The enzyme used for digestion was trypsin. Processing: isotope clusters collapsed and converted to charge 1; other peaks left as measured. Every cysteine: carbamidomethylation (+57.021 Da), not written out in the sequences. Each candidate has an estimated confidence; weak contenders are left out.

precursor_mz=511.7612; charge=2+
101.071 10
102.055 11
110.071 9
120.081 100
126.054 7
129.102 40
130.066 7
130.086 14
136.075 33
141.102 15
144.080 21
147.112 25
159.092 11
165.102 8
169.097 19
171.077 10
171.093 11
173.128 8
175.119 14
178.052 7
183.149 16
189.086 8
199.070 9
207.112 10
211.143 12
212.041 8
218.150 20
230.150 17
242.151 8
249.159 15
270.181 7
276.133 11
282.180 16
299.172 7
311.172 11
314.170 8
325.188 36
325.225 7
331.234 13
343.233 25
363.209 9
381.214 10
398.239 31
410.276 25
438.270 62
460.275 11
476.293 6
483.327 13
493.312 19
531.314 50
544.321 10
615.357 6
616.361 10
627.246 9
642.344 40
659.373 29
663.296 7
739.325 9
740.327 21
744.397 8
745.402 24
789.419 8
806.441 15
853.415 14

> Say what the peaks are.
147.112 y1
218.150 y2
331.234 y3
460.275 y4
531.314 y5
659.373 y6
806.441 y7
129.102 y1-H2O
130.086 y1-NH3
642.344 y6-NH3
789.419 y7-NH3
199.070 b2-H2O
102.055 a1
189.086 a2
314.170 AEL internal
101.071 Imm-Q
120.081 Imm-F

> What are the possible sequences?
{"ESFQAELAK": "99%"}